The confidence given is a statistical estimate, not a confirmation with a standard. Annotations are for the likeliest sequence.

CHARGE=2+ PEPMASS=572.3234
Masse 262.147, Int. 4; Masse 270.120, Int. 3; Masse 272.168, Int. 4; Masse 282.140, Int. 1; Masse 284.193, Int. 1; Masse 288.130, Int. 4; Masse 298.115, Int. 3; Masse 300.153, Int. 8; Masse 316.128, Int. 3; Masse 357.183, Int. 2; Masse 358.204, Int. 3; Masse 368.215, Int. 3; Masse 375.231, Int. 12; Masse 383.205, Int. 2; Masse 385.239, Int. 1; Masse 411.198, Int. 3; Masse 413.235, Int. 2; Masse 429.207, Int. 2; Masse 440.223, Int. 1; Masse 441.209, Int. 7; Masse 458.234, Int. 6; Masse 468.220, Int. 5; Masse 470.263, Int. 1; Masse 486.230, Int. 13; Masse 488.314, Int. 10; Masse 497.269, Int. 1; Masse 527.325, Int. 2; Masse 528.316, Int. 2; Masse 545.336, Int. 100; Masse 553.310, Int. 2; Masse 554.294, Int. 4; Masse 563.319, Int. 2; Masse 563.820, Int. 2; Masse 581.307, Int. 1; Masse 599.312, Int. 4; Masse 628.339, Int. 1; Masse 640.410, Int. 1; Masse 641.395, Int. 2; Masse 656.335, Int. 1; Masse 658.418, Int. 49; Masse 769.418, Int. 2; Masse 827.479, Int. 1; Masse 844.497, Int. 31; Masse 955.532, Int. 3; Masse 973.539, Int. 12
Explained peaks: 488.314 (y4); 844.497 (y7); 973.539 (y8); 300.153 (b2); 413.235 (b3); 470.263 (b4); 656.335 (b5); 827.479 (y7-NH3); 955.532 (y8-H2O); 282.140 (b2-H2O); 385.239 (a3); 563.319 (parent-H2O++); 563.820 (parent-NH3++)
Call: (cam)-IELGWEVIK
How sure: 0.90
Chemical formula: C54H86N12O15
Precursor mass error: -1.1 ppm
Matched intensity: 23%
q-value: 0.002
Organism: Homo sapiens
Precursor neutral mass: 1142.632 Da

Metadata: Source organism: Homo sapiens. Experimental condition: strain: FreeStyle 293-F; material: cells; treatment: vehicle (DMSO); time: 10 min. Protein cleavage by trypsin.